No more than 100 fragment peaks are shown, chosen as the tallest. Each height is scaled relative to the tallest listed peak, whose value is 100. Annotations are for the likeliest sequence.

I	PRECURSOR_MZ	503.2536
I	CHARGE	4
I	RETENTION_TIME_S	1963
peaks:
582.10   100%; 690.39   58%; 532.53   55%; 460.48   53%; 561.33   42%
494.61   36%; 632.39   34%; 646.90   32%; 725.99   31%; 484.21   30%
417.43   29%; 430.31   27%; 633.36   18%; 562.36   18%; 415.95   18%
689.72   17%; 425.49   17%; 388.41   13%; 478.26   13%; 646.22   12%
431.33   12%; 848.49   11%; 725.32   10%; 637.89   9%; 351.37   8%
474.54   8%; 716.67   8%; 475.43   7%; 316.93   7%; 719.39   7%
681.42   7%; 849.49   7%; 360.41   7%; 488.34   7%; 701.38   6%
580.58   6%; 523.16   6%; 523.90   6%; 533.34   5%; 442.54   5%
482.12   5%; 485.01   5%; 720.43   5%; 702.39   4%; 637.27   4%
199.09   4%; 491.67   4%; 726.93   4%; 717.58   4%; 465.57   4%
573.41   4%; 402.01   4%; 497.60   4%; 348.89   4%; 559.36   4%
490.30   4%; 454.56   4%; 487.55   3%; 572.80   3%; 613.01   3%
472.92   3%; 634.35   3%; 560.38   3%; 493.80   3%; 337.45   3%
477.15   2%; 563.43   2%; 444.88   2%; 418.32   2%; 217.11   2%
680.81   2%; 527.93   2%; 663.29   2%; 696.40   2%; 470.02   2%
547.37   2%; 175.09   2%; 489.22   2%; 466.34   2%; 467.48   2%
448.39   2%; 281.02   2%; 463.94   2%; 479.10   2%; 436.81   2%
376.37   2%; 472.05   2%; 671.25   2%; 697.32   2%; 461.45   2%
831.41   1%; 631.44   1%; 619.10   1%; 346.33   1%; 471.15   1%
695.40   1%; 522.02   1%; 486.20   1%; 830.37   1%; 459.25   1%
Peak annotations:
  582.10 y10 2+
  532.53 y9 2+
  460.48 y12 3+
  561.33 b3
  632.39 b4
  484.21 y13 3+
  417.43 y7 2+ or y3
  430.31 b2
  633.36 b4 M+1
  562.36 b3 M+1
  689.72 y12 2+
  388.41 y10 3+
  646.22 y11 2+
  848.49 b6
  725.32 y13 2+
  474.54 y8 2+ or b7 2+
  719.39 b5
  849.49 b6 M+1
  488.34 y4
  701.38 b5-H2O
  559.36 y5
  696.40 y6
  175.09 y1
  489.22 y4 M+1
Best match: (tmt)-SLMASEVDDHHAAIER
Conf.: confident
Other possibilities: none
Modified residues: a TMT 6/10/11-plex tag on the N-terminus
Elemental formula: C81[13C]4H137N24[15N]O29S
Calculated monoisotopic mass: 2008.9839 Da
Intensity explained: 54%
Bonds covered: 10 of 15
Protein: Ninein (NIN, Q8N4C6)
Protein positions: 398-413
Species: Homo sapiens
Precursor neutral mass: 2008.985 Da

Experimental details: This sample is of Homo sapiens origin. The sample: run type: fraction series; strain: Jurkat; material: cells; health: T-cell acute lymphoblastic leukemia cell line; time: 4 hours; tmt channels: vehicle (DMSO) x3, ALV1 1 µM, ALV2 1 µM; fraction: 10. Protease: trypsin. Measured on Orbitrap Fusion Lumos (CID). Fragment tolerance: 0.5 m/z.